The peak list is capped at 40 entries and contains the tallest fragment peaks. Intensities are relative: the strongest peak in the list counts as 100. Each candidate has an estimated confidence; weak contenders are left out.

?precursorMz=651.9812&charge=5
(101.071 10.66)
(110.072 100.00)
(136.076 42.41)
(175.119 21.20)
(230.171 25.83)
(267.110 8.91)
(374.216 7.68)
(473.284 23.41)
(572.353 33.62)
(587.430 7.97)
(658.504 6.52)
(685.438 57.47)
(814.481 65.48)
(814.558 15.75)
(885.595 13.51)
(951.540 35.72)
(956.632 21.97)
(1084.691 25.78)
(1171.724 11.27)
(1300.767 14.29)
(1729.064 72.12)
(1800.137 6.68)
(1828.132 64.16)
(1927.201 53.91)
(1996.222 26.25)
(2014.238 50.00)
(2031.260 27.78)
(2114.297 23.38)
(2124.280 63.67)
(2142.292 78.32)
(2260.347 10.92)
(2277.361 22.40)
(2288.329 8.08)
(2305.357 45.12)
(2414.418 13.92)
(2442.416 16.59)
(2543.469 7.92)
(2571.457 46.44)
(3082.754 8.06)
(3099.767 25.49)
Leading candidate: (tmt)-K(tmt)VQAAQSEAK(tmt)VVSQYHELVVQAR
Confidence: 0.99
Theoretical neutral mass: 3254.8708 Da
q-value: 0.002
From protein: MICOS complex subunit MIC60 (IMMT, Q16891)
Location: 344-366
Protein's organism: Homo sapiens
Peak identities:
- 175.12: y1
- 374.22: y3
- 473.28: y4
- 572.35: y5
- 685.44: y6
- 814.48: y7
- 951.54: y8
- 587.43: b1
- 814.56: b3
- 885.60: b4
- 956.63: b5
- 1084.69: b6
- 1171.72: b7
- 1300.77: b8
- 1729.06: b10
- 1828.13: b11
- 1927.20: b12
- 2014.24: b13
- 2142.29: b14
- 2305.36: b15
- 2442.42: b16
- 2571.46: b17
- 1996.22: b13-H2O
- 2124.28: b14-H2O
- 2288.33: b15-NH3
- 658.50: a2
- 1800.14: a11
- 2114.30: a14
- 2277.36: a15
- 2414.42: a16
- 2543.47: a17
- 267.11: HE internal
- 101.07: immonium Q
- 110.07: immonium H
- 136.08: immonium Y
- 230.17: tag ion

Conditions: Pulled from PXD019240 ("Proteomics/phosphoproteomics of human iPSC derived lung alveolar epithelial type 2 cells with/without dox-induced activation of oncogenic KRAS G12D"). Species sampled: Homo sapiens. Experimental condition: strain: iPSC line with NKX2-1 GFP and SFTPC tdTomato reporters; material: iPSC-derived alveolar epithelial type 2 cells; genotype: doxycycline-inducible KRAS G12D in AAVS1; extract: whole proteome; tmt mix: doxycycline vs vehicle. The proteins were cleaved with trypsin. The mass spectrometer was Q Exactive HF-X. Note that fragments of known charge are reported as if singly charged.